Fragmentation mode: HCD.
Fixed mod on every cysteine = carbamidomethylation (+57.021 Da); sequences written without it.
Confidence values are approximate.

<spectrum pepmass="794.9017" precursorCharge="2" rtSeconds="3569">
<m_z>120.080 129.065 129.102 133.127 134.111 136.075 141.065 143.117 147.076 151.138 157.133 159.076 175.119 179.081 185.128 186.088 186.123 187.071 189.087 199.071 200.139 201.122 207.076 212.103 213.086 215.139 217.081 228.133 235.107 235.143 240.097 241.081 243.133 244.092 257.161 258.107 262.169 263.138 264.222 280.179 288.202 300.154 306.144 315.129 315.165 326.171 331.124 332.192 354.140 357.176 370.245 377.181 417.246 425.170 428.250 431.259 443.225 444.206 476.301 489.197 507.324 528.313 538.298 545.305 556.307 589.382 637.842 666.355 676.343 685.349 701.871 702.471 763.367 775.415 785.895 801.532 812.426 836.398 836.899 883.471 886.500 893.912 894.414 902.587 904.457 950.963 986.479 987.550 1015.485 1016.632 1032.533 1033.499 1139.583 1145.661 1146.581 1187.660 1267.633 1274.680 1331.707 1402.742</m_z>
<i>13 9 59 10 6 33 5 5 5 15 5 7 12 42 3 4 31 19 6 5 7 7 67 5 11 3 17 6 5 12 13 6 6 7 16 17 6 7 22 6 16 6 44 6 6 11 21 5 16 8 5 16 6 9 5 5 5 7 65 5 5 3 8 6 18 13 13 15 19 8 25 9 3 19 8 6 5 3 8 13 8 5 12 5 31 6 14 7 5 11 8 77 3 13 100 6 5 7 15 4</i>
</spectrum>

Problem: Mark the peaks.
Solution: 1146.581 -> y9, 1033.499 -> y8, 904.457 -> y7, 701.871 -> y12++, 676.343 -> y5, 775.415 -> y6, 187.071 -> b2, 556.307 -> b6, 258.107 -> b3, 257.161 -> int(AGK), 288.202 -> y2, 666.355 -> y11++, 1331.707 -> y11, 637.842 -> y10++, 240.097 -> b3-H2O, 175.119 -> y1, 785.895 -> p-H2O++, 538.298 -> b6-H2O, 685.349 -> b7, 159.076 -> a2, 1274.680 -> y10, 545.305 -> y4, 417.246 -> y3, 315.129 -> b4, 443.225 -> b5, 1015.485 -> y8-H2O, 370.245 -> int(AGKL), 428.250 -> int(GKLE), 1402.742 -> y12, 528.313 -> a6

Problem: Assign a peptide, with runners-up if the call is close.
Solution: GEAGKLEEVMQELR
Est. probability: 0.99